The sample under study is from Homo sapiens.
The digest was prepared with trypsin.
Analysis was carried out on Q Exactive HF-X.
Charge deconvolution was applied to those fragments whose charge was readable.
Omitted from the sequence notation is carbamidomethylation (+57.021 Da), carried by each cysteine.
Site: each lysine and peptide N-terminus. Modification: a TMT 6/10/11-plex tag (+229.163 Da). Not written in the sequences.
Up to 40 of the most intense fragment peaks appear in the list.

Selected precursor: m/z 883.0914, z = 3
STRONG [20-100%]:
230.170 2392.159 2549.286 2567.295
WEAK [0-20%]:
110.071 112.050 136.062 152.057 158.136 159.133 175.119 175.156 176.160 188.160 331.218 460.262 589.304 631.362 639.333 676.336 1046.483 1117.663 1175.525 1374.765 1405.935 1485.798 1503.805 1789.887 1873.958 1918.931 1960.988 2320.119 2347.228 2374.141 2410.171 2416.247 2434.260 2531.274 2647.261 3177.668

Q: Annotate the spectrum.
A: 331.22 is b1 +T | 460.26 is b2 +E | 589.30 is b3 +E | 676.34 is b4 +S | 1046.48 is b8 | 1175.53 is b9 +E | 1789.89 is b13 | 1918.93 is b14 +E | 2347.23 is b16 +AK | 631.36 is y4-H3PO4 | 1117.66 is y6-H3PO4 | 1374.77 is y9-H3PO4 | 1503.81 is y10-H3PO4 | 1873.96 is y14-H3PO4 | 1960.99 is y15-H3PO4 | 2416.25 is b17-H3PO4 | 2647.26 is p | 230.17 is cleaved tag

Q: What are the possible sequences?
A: TEESPASDEAGEKEAKS(ph)D
Confidence: very high, 99%